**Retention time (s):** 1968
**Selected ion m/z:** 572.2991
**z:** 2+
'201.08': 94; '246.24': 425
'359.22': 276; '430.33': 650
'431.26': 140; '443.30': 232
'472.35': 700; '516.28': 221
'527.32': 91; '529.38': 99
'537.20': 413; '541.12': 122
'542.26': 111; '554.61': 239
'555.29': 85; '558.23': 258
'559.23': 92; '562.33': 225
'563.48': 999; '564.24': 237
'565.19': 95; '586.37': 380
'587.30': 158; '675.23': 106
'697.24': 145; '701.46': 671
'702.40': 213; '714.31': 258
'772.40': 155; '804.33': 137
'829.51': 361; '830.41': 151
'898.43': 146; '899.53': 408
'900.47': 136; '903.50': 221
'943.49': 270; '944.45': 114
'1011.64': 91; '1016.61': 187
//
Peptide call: AENGADGVALAR (0.99)
Mods: none
Molecular formula: C46H78N16O18
Calculated monoisotopic mass: 1142.5680 Da
Precursor error: +13.7 ppm
Explained intensity: 74%
Backbone bonds with an ion: 10 of 11
Observed mass: 1142.584 Da
Ions assigned: 201.08 is b(2), 246.24 is y(2), 359.22 is y(3), 430.33 is y(4), 431.26 is y(4) isotope, 443.30 is b(5), 472.35 is y(10) 2+, 529.38 is y(5), 537.20 is y(11) 2+, 541.12 is b(6)-NH3, 558.23 is b(6), 559.23 is b(6) isotope, 563.48 is parent-H2O 2+, 586.37 is y(6), 587.30 is y(6) isotope, 697.24 is b(8)-NH3, 701.46 is y(7), 702.40 is y(7) isotope, 714.31 is b(8), 772.40 is y(8), 829.51 is y(9), 830.41 is y(9) isotope, 898.43 is b(10), 943.49 is y(10), 944.45 is y(10) isotope

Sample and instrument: Cells washed in phosphate buffer, sonicated, proteins precipitated with 2D Clean-Up kit, resuspended in urea buffer; label-free LC-MS/MS on Orbitrap Fusion. The sample: organism: Azotobacter chroococcum; strain: NCIMB 8003; material: cells. The digest was prepared with trypsin. MS/MS on Orbitrap Fusion, fragmentation by CID. The fragment scans are low resolution (about ±0.5 m/z).